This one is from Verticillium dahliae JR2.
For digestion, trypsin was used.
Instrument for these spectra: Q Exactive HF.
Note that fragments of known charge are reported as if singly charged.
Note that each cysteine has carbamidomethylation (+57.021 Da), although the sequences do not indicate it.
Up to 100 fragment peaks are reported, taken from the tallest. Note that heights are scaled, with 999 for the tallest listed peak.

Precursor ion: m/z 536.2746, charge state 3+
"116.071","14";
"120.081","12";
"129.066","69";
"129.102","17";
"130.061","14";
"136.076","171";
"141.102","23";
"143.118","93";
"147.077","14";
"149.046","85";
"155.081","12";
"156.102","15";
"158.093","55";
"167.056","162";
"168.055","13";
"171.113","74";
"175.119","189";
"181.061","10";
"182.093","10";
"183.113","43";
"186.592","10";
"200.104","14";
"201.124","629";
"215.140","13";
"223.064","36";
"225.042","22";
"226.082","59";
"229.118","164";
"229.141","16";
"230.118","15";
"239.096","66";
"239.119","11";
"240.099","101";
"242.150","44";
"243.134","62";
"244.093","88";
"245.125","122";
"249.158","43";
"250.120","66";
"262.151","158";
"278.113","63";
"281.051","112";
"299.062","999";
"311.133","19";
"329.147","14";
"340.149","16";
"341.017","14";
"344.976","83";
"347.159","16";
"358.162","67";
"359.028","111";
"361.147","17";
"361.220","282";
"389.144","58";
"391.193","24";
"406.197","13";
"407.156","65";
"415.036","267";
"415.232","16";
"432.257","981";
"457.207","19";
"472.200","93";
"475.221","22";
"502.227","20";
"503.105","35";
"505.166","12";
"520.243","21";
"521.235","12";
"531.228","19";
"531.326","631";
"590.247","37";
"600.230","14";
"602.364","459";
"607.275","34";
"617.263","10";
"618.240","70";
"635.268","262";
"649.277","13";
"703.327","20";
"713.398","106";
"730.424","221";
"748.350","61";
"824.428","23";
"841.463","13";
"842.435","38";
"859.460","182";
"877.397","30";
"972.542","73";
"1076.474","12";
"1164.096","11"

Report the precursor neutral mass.
Using (m/z − 1.00728) × 3, the mass is 1605.802 Da.

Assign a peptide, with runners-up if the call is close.
1) DLENYLEQAVAVSR (0.99)

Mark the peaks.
[(136.076, "immonium Y"), (143.118, "int. AV-CO"), (158.093, "y1-NH3"), (171.113, "int. AV"), (175.119, "y1"), (200.104, "int. QA"), (201.124, "a2"), (215.140, "int. LE-CO"), (226.082, "int. EN-H2O"), (229.118, "b2"), (242.150, "int. AVA"), (243.134, "int. LE"), (244.093, "int. EN"), (245.125, "y2-NH3"), (250.120, "int. NY-CO"), (262.151, "y2"), (278.113, "int. NY"), (311.133, "int. EQA-H2O"), (329.147, "int. EQA"), (340.149, "b3-H2O"), (358.162, "b3"), (361.220, "y3"), (389.144, "int. ENY-H2O"), (406.197, "int. YLE"), (407.156, "int. ENY"), (415.232, "y4-NH3"), (432.257, "y4"), (472.200, "b4"), (520.243, "int. LENY"), (531.326, "y5"), (602.364, "y6"), (607.275, "a5"), (617.263, "b5-H2O"), (618.240, "b5-NH3"), (635.268, "b5"), (713.398, "y7-NH3"), (730.424, "y7"), (748.350, "b6"), (841.463, "y8-H2O"), (842.435, "y8-NH3"), (859.460, "y8"), (877.397, "b7"), (972.542, "y9")]

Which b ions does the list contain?
b2, b3, b4, b5, b6 and b7.

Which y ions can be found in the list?
y1, y2, y3, y4, y5, y6, y7, y8 and y9.